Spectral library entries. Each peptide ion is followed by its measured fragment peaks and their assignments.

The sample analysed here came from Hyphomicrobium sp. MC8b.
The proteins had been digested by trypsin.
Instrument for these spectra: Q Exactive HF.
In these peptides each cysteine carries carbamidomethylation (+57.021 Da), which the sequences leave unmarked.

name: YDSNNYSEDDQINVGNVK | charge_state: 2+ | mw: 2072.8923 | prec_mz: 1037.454
mz,Intensity,annotation
417.2450,100,y4
630.3580,70,y6
1317.6241,64,y12
516.3112,42,y5
279.0968,27,b2
1101.5521,25,y10
233.0907,24,
577.1913,23,b5-NH3
1163.6089,23,
251.1020,23,a2
246.1806,21,y2
1276.6975,21,
202.0820,21,int(SN)
147.1126,20,y1
986.5270,20,y9
1064.5435,20,
871.4971,19,y8
1230.5923,18,y11
1481.6937,17,y13 isotope
743.4512,15,
360.2239,11,y3
1480.6855,11,y13
532.1650,11,
594.2103,11,b5
549.1907,11,
417.1426,10,
271.1394,10,int(NVG)
343.1968,10,y3-NH3
316.1249,10,int(SNN)
613.3287,9,y6-NH3
560.1625,9,
484.2466,9,
462.1602,8,b4-H2O
199.1801,8,
1707.8547,8,
278.1125,8,int(NY)
250.1180,8,int(NY-CO)
987.5168,8,
172.0711,7,int(GN)
186.1235,7,int(NV-CO)
227.1759,7,
229.0919,7,int(NN)
479.1864,7,int(SNNY)
740.2324,7,
214.1168,6,int(NV)
299.0980,6,
687.3106,6,
348.1155,6,b3-H2O
359.1186,6,int(DDQ)
559.1714,6,
435.1512,6,
578.1870,6,
400.2187,6,y4-NH3
END
Match confidence: almost certain, 99%